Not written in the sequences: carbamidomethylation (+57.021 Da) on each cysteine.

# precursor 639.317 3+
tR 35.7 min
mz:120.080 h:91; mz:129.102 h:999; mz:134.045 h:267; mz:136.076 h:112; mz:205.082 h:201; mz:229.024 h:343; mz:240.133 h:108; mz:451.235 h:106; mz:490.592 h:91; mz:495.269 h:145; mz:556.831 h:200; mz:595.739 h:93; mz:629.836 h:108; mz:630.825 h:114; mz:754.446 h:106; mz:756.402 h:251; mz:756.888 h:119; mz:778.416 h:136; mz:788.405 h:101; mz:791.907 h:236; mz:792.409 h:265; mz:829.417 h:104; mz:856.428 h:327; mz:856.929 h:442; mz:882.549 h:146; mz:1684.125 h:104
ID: KLDKENAIDRAEQAEAD
P(correct): 45%
Could also be: KLDKENALDRAEQAEAD (confidence 45%)
I/L variants: identical fragment masses.
Annotation (top candidate): y1 = 134.045, y2 = 205.082, b13++ = 756.402, b14++ = 791.907, b14++ 13C = 792.409, b15++ = 856.428, b15++ 13C = 856.929

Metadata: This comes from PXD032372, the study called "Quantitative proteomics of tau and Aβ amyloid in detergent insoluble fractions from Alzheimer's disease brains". The sample was obtained from Homo sapiens. The sample: material: frontal cortex; clinical group: Alzheimer's disease. Digested with Lys-N. These are HCD spectra acquired on Orbitrap Eclipse.